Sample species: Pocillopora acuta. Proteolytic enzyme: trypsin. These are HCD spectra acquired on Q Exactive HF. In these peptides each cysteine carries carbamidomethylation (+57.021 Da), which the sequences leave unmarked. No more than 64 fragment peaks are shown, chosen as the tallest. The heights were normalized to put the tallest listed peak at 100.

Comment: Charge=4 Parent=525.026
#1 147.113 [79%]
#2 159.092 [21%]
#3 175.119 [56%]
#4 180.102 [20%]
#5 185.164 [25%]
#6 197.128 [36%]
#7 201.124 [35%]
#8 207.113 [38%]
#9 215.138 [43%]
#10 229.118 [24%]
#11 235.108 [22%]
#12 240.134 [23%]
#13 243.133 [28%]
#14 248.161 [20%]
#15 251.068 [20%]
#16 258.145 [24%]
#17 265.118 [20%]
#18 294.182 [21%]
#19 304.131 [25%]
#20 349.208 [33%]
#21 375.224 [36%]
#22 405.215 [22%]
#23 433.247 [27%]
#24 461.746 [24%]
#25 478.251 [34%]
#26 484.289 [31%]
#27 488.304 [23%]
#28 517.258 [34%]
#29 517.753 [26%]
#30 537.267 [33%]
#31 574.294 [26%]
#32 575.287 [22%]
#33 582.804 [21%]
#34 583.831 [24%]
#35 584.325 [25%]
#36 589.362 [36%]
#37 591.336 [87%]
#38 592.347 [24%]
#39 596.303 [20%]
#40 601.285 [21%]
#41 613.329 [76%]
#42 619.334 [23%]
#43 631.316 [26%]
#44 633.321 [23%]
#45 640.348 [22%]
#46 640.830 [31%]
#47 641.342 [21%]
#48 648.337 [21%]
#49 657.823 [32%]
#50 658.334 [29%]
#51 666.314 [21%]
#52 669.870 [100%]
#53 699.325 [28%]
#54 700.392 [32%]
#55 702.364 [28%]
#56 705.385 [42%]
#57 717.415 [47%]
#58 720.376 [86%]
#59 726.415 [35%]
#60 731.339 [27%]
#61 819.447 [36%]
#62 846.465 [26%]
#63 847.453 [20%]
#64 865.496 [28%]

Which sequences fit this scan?
1. QKHTQAVEELNVELETTK [99%]

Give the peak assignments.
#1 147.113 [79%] [y1]
#2 159.092 [21%] [?]
#3 175.119 [56%] [?]
#4 180.102 [20%] [?]
#5 185.164 [25%] [?]
#6 197.128 [36%] [?]
#7 201.124 [35%] [?]
#8 207.113 [38%] [?]
#9 215.138 [43%] [?]
#10 229.118 [24%] [?]
#11 235.108 [22%] [?]
#12 240.134 [23%] [b2-NH3]
#13 243.133 [28%] [?]
#14 248.161 [20%] [y2]
#15 251.068 [20%] [?]
#16 258.145 [24%] [?]
#17 265.118 [20%] [?]
#18 294.182 [21%] [?]
#19 304.131 [25%] [?]
#20 349.208 [33%] [y3]
#21 375.224 [36%] [?]
#22 405.215 [22%] [?]
#23 433.247 [27%] [?]
#24 461.746 [24%] [b8^2]
#25 478.251 [34%] [y4]
#26 484.289 [31%] [?]
#27 488.304 [23%] [?]
#28 517.258 [34%] [b9-H2O^2]
#29 517.753 [26%] [b9-NH3^2]
#30 537.267 [33%] [?]
#31 574.294 [26%] [b10-NH3^2]
#32 575.287 [22%] [?]
#33 582.804 [21%] [b10^2]
#34 583.831 [24%] [?]
#35 584.325 [25%] [?]
#36 589.362 [36%] [?]
#37 591.336 [87%] [y5]
#38 592.347 [24%] [?]
#39 596.303 [20%] [?]
#40 601.285 [21%] [?]
#41 613.329 [76%] [?]
#42 619.334 [23%] [?]
#43 631.316 [26%] [b11-NH3^2]
#44 633.321 [23%] [?]
#45 640.348 [22%] [?]
#46 640.830 [31%] [?]
#47 641.342 [21%] [?]
#48 648.337 [21%] [?]
#49 657.823 [32%] [?]
#50 658.334 [29%] [?]
#51 666.314 [21%] [?]
#52 669.870 [100%] [?]
#53 699.325 [28%] [?]
#54 700.392 [32%] [?]
#55 702.364 [28%] [y12^2]
#56 705.385 [42%] [?]
#57 717.415 [47%] [?]
#58 720.376 [86%] [y6]
#59 726.415 [35%] [?]
#60 731.339 [27%] [?]
#61 819.447 [36%] [y7]
#62 846.465 [26%] [?]
#63 847.453 [20%] [?]
#64 865.496 [28%] [?]
Probably mixed in: KQNLELEQTIVEK [z=3] - 375.224 [y3], 484.289 [b4], 488.304 [y4], 613.329 [b5], 717.415 [y6], 726.415 [b6]